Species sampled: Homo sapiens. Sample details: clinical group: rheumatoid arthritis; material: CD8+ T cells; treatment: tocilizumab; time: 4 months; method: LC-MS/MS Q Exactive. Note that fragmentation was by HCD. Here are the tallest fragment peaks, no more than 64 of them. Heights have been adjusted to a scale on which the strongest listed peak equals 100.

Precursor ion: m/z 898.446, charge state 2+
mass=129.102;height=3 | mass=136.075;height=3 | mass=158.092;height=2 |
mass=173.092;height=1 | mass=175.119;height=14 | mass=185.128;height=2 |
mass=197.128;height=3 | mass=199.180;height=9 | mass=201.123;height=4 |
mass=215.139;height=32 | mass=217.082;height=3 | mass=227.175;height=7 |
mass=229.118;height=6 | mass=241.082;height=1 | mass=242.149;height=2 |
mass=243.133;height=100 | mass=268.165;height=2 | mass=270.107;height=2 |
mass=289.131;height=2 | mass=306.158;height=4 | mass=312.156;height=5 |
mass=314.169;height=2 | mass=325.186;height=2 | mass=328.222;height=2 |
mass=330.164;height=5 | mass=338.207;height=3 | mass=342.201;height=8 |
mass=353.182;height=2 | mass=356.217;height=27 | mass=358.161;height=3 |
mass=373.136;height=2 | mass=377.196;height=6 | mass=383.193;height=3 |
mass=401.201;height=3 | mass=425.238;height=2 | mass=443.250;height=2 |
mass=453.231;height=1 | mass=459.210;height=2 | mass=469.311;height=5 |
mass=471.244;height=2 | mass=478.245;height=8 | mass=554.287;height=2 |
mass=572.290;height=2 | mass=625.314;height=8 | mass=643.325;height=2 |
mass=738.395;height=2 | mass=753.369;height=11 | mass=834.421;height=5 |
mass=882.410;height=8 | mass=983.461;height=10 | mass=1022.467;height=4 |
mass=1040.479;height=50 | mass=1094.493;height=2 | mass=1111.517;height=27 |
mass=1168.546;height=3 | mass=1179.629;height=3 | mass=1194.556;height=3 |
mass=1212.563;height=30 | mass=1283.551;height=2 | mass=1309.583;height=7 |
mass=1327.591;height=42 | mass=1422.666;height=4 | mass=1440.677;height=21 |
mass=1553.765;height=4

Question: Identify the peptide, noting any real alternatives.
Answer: LEILDTAGTEQFTAMR (high)

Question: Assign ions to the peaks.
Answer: 158.092 (y(1)-NH3); 173.092 (internal TA); 175.119 (y(1)); 199.180 (internal IL-CO); 201.123 (internal LD-CO); 215.139 (a(2)); 217.082 (internal DT); 227.175 (internal IL); 229.118 (internal LD); 243.133 (b(2)); 289.131 (y(2)-NH3); 306.158 (y(2)); 312.156 (internal LDT-H2O); 328.222 (a(3)); 330.164 (internal LDT); 338.207 (b(3)-H2O); 342.201 (internal ILD); 356.217 (b(3)); 377.196 (y(3)); 401.201 (internal LDTA); 443.250 (internal ILDT); 471.244 (internal EILD); 478.245 (y(4)); 625.314 (y(5)); 738.395 (b(7)-H2O); 753.369 (y(6)); 882.410 (y(7)); 983.461 (y(8)); 1022.467 (y(9)-H2O); 1040.479 (y(9)); 1094.493 (y(10)-NH3); 1111.517 (y(10)); 1194.556 (y(11)-H2O); 1212.563 (y(11)); 1309.583 (y(12)-H2O); 1327.591 (y(12)); 1422.666 (y(13)-H2O); 1440.677 (y(13)); 1553.765 (y(14))

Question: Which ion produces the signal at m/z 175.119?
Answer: The peak at m/z 175.119 comes from y(1), that is, the last residue (R), charge 1+.